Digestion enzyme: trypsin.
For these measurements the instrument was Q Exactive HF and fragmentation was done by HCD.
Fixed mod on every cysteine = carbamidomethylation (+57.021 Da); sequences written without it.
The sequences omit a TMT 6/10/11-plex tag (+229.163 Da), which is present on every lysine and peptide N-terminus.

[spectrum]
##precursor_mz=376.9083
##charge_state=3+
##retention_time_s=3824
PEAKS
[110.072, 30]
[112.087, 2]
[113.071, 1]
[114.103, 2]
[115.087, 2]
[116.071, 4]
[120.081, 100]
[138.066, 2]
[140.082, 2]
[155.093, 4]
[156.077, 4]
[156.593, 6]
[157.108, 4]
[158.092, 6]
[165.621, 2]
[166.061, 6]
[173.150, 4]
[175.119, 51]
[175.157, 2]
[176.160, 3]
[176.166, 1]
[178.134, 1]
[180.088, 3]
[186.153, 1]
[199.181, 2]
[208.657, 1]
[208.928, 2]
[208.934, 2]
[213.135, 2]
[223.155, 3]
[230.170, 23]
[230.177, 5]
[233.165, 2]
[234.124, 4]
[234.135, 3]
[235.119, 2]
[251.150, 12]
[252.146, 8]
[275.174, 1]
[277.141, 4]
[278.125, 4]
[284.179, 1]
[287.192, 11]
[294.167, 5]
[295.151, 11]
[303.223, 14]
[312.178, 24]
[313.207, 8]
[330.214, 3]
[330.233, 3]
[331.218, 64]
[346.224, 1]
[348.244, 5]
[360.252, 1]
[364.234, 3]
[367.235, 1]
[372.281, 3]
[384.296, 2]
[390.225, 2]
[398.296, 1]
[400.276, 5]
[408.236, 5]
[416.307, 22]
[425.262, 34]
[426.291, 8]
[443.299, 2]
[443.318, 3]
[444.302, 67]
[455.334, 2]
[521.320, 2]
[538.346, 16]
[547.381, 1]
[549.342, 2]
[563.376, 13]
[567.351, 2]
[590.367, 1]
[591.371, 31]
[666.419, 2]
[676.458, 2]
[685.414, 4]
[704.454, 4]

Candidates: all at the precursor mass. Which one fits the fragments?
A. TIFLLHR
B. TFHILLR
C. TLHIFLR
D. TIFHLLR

TIFLLHR, choice A.

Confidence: 0.99
Interpreted peaks:
m/z 110.072: imm. H
m/z 112.087: imm. R-NH3
m/z 120.081: imm. F
m/z 156.593: y2^2+
m/z 157.108: y1-H2O
m/z 158.092: y1-NH3
m/z 175.119: y1
m/z 213.135: y3^2+
m/z 223.155: internal-LH-CO
m/z 230.170: whole tag
m/z 251.150: internal-LH
m/z 294.167: y2-H2O
m/z 295.151: y2-NH3
m/z 303.223: a1
m/z 312.178: y2
m/z 331.218: b1
m/z 364.234: internal-LLH
m/z 408.236: y3-NH3
m/z 416.307: a2
m/z 425.262: y3
m/z 426.291: b2-H2O
m/z 444.302: b2
m/z 521.320: y4-NH3
m/z 538.346: y4
m/z 563.376: a3
m/z 591.371: b3
m/z 676.458: a4
m/z 685.414: y5
m/z 704.454: b4